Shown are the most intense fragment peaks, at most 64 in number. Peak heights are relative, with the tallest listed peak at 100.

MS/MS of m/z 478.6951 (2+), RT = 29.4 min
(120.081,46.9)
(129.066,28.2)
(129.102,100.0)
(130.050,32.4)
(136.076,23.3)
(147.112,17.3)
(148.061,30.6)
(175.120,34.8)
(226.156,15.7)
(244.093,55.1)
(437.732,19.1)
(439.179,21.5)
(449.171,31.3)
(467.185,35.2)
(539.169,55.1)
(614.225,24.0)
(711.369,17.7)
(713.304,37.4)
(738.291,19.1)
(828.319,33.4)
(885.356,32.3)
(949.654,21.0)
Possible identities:
* AGDYTSVDE (prob. 95%)
Elemental formula: C39H57N9O19
Theoretical neutral mass: 955.3771 Da
Precursor error: -1.5 ppm
Share of listed intensity explained: 37%
Termini: one end was not made by the enzyme
Residues whose order the peaks leave open: Y4-D8
Explained peaks:
(120.081,46.9) [unassigned]
(129.066,28.2) [b2+]
(129.102,100.0) [unassigned]
(130.050,32.4) [y1-H2O+]
(136.076,23.3) [immonium Y]
(147.112,17.3) [unassigned]
(148.061,30.6) [y1+]
(175.120,34.8) [unassigned]
(226.156,15.7) [unassigned]
(244.093,55.1) [b3+]
(437.732,19.1) [unassigned]
(439.179,21.5) [unassigned]
(449.171,31.3) [unassigned]
(467.185,35.2) [unassigned]
(539.169,55.1) [unassigned]
(614.225,24.0) [unassigned]
(711.369,17.7) [unassigned]
(713.304,37.4) [y6+]
(738.291,19.1) [unassigned]
(828.319,33.4) [y7+]
(885.356,32.3) [y8+]
(949.654,21.0) [unassigned]

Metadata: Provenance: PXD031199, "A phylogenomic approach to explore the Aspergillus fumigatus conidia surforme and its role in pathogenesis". Sample details: material: conidial surface peptides (trypsin shaving); medium: potato dextrose agar. Cleavage enzyme: trypsin. Recorded on Q Exactive HF.